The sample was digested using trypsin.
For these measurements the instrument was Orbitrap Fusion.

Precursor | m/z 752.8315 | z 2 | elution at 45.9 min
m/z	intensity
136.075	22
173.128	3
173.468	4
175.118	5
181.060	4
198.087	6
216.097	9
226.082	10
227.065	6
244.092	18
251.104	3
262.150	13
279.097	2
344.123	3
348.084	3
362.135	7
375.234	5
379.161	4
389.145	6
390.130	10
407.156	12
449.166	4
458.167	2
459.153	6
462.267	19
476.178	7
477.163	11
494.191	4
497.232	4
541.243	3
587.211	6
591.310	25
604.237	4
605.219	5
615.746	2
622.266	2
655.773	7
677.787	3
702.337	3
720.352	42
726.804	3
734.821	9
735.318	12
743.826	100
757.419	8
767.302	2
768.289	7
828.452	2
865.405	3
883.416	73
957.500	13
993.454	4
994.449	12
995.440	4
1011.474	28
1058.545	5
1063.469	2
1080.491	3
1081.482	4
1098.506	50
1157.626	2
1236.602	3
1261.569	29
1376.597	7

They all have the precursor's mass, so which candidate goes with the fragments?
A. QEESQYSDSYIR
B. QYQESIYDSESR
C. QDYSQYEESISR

Answer: C
Matches among the b and y ions: 2 for A, 3 for B and 14 for C.

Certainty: 0.99
Annotated peaks: 175.118 y1 +R, 262.150 y2 +S, 375.234 y3 +I, 462.267 y4 +S, 591.310 y5 +E, 720.352 y6 +E, 883.416 y7 +Y, 1011.474 y8 +Q, 1098.506 y9 +S, 1261.569 y10 +Y, 1376.597 y11 +D, 244.092 b2 +QD, 407.156 b3 +Y, 494.191 b4 +S, 702.337 y6-H2O, 865.405 y7-H2O, 993.454 y8-H2O, 994.449 y8-NH3, 497.232 y8-H2O++, 1080.491 y9-H2O, 1081.482 y9-NH3, 541.243 y9-NH3++, 226.082 b2-H2O, 227.065 b2-NH3, 389.145 b3-H2O, 390.130 b3-NH3, 476.178 b4-H2O, 477.163 b4-NH3, 604.237 b5-H2O, 605.219 b5-NH3, 767.302 b6-H2O, 768.289 b6-NH3, 216.097 a2, 379.161 a3, 743.826 p-H2O++, 251.104 internal YS, 279.097 internal DY, 136.075 imm. Y